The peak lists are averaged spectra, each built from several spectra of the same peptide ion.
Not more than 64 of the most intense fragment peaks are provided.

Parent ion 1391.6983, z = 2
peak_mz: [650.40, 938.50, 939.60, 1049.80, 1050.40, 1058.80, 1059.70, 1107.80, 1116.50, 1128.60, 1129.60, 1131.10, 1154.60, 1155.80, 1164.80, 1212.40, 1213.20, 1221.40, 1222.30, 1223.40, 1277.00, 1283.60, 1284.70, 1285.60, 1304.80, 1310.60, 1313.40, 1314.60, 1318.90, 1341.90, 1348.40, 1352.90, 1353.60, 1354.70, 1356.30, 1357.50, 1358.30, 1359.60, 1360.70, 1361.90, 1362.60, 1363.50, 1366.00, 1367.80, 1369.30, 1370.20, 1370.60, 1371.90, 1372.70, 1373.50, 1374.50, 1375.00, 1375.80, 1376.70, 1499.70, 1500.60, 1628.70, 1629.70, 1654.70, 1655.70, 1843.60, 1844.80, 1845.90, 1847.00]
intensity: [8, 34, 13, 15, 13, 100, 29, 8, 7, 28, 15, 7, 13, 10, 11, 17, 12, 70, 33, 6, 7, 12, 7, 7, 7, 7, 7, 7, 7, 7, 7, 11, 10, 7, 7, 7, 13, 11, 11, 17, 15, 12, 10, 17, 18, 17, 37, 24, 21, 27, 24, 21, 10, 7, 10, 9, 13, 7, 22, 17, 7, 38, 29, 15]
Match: VLEIPDRDSEEELEHVIEQIAYR
Match probability: 0.99
PTMs: none
Theoretical neutral mass: 2781.3821 Da
Protein match: Band 3 anion transport protein (Slc4a1, P23562)
Position in protein: 10-32
Matched peaks:
mz,ion
650.40,y5
938.50,b8
939.60,b8 iso1
1058.80,y17++
1128.60,y9
1129.60,y9 iso1
1131.10,b19++
1154.60,b10
1164.80,y19++
1221.40,y20++
1283.60,b11
1284.70,b11 iso1
1304.80,b22++
1353.60,y11-NH3
1354.70,y11-NH3 iso1
1370.60,y11
1499.70,y12
1500.60,y12 iso1
1628.70,y13
1629.70,y13 iso1
1654.70,b14
1655.70,b14 iso1
1844.80,y15
1845.90,y15 iso1

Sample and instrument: The sample was obtained from Rattus norvegicus. The peptide ions were fragmented by CID. Fragment tolerance: 0.5 m/z.